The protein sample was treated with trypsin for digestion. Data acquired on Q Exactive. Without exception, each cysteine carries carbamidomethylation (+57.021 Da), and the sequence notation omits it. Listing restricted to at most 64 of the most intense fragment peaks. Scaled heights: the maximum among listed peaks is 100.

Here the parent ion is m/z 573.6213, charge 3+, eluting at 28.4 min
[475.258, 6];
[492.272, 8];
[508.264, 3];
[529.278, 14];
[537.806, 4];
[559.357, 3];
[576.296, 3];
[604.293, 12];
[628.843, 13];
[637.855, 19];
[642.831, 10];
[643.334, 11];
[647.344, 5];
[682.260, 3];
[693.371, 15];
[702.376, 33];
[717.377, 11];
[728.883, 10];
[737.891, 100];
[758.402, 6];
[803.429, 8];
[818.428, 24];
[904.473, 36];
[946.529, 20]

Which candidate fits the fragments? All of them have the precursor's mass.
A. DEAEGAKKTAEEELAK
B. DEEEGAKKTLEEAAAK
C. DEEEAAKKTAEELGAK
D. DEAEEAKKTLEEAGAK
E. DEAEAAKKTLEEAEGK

Result: D, DEAEEAKKTLEEAGAK. b and y ions with a match: 3 for A, 1 for B, 5 for C, 9 for D and 4 for E.

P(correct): 0.99
Ion assignments:
* 475.26 = y5
* 537.81 = y10++
* 604.29 = y6
* 628.84 = y12-H2O++
* 637.86 = y12++
* 693.37 = y13-H2O++
* 702.38 = y13++
* 717.38 = y7
* 728.88 = y14-H2O++
* 737.89 = y14++
* 818.43 = y8
* 946.53 = y9